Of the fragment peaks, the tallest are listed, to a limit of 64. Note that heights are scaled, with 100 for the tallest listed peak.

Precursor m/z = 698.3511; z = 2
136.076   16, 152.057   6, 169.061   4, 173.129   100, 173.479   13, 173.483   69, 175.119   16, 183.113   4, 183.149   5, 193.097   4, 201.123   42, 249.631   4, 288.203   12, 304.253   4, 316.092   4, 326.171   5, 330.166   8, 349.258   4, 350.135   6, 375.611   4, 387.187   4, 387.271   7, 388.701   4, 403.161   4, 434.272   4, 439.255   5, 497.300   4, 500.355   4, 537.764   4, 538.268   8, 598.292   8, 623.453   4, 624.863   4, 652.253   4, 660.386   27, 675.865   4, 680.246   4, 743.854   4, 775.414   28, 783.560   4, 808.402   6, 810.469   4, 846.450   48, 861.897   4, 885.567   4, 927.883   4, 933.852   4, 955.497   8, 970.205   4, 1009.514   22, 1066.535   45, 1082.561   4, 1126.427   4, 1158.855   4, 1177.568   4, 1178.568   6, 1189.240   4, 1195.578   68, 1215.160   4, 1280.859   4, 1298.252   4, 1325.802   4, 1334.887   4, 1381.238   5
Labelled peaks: 136.08 = Y immonium | 173.13 = a2 | 175.12 = y1 | 183.11 = b2-H2O | 201.12 = b2 | 288.20 = y2 | 330.17 = b3 | 350.14 = internal EGY | 387.19 = b4 | 387.27 = y3 | 500.36 = y4 | 598.29 = y10++ | 660.39 = y5 | 775.41 = y6 | 846.45 = y7 | 1009.51 = y8 | 1066.54 = y9 | 1177.57 = y10-H2O | 1178.57 = y10-H2O isotope | 1195.58 = y10
First choice: TVEGYADC(+57.02)IVIR (99%)
Modified residues: carbamidomethylation on C8
Explained intensity: 65%
Cleavages seen: 10 of 11
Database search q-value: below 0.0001
Source protein: aspartate carbamoyltransferase (CHLRE_02g079700v5, A0A2K3E0J4)
Location: 151-162
Order not fixed by the main ion series: T1-V2

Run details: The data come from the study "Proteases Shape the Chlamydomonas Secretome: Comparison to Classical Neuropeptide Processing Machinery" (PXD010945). Organism(s): Chlamydomonas reinhardtii. Sample details: material: soluble secretome of mating gametes; extract: SDS-PAGE gel slice, tryptic digest. The proteins had been digested by trypsin. Instrument = Orbitrap Fusion; fragmentation = HCD.